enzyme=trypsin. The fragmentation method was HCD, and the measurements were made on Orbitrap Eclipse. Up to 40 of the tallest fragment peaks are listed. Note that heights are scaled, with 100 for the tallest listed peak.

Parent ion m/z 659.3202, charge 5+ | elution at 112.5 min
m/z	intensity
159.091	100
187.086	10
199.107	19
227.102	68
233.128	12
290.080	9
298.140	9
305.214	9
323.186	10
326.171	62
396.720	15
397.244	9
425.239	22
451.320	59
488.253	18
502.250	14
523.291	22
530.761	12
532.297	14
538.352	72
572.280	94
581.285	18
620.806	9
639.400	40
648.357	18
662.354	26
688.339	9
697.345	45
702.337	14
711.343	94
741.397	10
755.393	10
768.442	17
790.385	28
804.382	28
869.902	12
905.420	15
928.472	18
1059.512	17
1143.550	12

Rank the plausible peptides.
[+304.2071]-RDS[+79.9663]FIGTPYWMAPEVVMC[+57.0215]ETSK[+304.2071]
Match confidence: 99%

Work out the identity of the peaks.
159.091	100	W immonium
187.086	10	unassigned
199.107	19	internal TP
227.102	68	internal PE
233.128	12	unassigned
290.080	9	internal C[+57.0215]E
298.140	9	internal APE
305.214	9	tag ion
323.186	10	b3-H3PO4++
326.171	62	internal PEV
396.720	15	b4-H3PO4++
397.244	9	unassigned
425.239	22	internal PEVV
451.320	59	y1+
488.253	18	unassigned
502.250	14	b5++
523.291	22	unassigned
530.761	12	b6++
532.297	14	b7-H3PO4++
538.352	72	y2+
572.280	94	b7-H2O++
581.285	18	b7++
620.806	9	b8-H2O++
639.400	40	y3+
648.357	18	unassigned
662.354	26	b9-H3PO4++
688.339	9	unassigned
697.345	45	unassigned
702.337	14	b9-H2O++
711.343	94	b9++
741.397	10	unassigned
755.393	10	b10-H3PO4++
768.442	17	y4+
790.385	28	unassigned
804.382	28	b10++
869.902	12	b11++
905.420	15	b12++
928.472	18	y5+
1059.512	17	y6+
1143.550	12	b7-H2O+

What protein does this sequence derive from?
STE20-like serine/threonine-protein kinase (SLK, Q9H2G2), residues 187 to 208.